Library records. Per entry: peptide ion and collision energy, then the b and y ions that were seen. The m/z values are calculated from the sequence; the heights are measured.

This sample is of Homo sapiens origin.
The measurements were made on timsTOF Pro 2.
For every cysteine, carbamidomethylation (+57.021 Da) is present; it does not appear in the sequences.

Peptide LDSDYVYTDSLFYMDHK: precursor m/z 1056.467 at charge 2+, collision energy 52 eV
mass=399.199 | abundance=769 | assignment=y3
mass=431.177 | abundance=700 | assignment=b4
mass=530.239 | abundance=562 | assignment=y4
mass=594.241 | abundance=523 | assignment=b5
mass=693.302 | abundance=631 | assignment=y5
mass=693.309 | abundance=984 | assignment=b6
mass=840.371 | abundance=423 | assignment=y6
mass=856.372 | abundance=392 | assignment=b7
mass=953.455 | abundance=1000 | assignment=y7
mass=1040.487 | abundance=408 | assignment=y8
mass=1072.447 | abundance=769 | assignment=b9
mass=1155.514 | abundance=469 | assignment=y9
mass=1256.562 | abundance=438 | assignment=y10
mass=1419.625 | abundance=823 | assignment=y11
mass=1419.631 | abundance=792 | assignment=b12

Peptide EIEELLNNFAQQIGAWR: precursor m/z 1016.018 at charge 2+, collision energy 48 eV
mass=361.198 | abundance=477 | assignment=y2
mass=372.177 | abundance=389 | assignment=b3
mass=432.235 | abundance=492 | assignment=y3
mass=489.257 | abundance=492 | assignment=y4
mass=501.219 | abundance=1000 | assignment=b4
mass=602.341 | abundance=933 | assignment=y5
mass=614.303 | abundance=244 | assignment=b5
mass=727.387 | abundance=114 | assignment=b6
mass=730.399 | abundance=373 | assignment=y6
mass=841.430 | abundance=404 | assignment=b7
mass=858.458 | abundance=487 | assignment=y7
mass=929.495 | abundance=270 | assignment=y8
mass=955.473 | abundance=332 | assignment=b8
mass=1076.564 | abundance=316 | assignment=y9
mass=1102.542 | abundance=404 | assignment=b9
mass=1173.579 | abundance=290 | assignment=b10
mass=1190.607 | abundance=601 | assignment=y10
mass=1301.637 | abundance=373 | assignment=b11
mass=1304.649 | abundance=497 | assignment=y11
mass=1417.734 | abundance=285 | assignment=y12
mass=1530.818 | abundance=321 | assignment=y13

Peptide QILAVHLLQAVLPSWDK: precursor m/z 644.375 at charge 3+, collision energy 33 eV
mass=242.150 | abundance=610 | assignment=b2
mass=316.656 | abundance=545 | assignment=y5++
mass=373.198 | abundance=1000 | assignment=y6++
mass=448.219 | abundance=688 | assignment=y3
mass=535.251 | abundance=435 | assignment=y4
mass=544.335 | abundance=727 | assignment=b10++
mass=632.304 | abundance=844 | assignment=y5
mass=703.893 | abundance=974 | assignment=y12++
mass=745.388 | abundance=604 | assignment=y6
mass=775.482 | abundance=571 | assignment=b7
mass=844.456 | abundance=474 | assignment=y7
mass=845.488 | abundance=636 | assignment=y15++
mass=888.567 | abundance=506 | assignment=b8
mass=902.030 | abundance=227 | assignment=y16++
mass=915.493 | abundance=649 | assignment=y8
mass=1043.552 | abundance=403 | assignment=y9
mass=1087.662 | abundance=474 | assignment=b10
mass=1156.636 | abundance=714 | assignment=y10

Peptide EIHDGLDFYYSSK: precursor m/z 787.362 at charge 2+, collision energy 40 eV
mass=234.145 | abundance=550 | assignment=y2
mass=321.177 | abundance=1000 | assignment=y3
mass=380.193 | abundance=245 | assignment=b3
mass=484.240 | abundance=453 | assignment=y4
mass=495.220 | abundance=590 | assignment=b4
mass=552.241 | abundance=219 | assignment=b5
mass=647.304 | abundance=356 | assignment=y5
mass=665.325 | abundance=209 | assignment=b6
mass=780.352 | abundance=277 | assignment=b7
mass=794.372 | abundance=216 | assignment=y6
mass=909.399 | abundance=241 | assignment=y7
mass=927.421 | abundance=457 | assignment=b8
mass=1079.504 | abundance=299 | assignment=y9
mass=1090.484 | abundance=187 | assignment=b9
mass=1194.531 | abundance=486 | assignment=y10
mass=1331.590 | abundance=241 | assignment=y11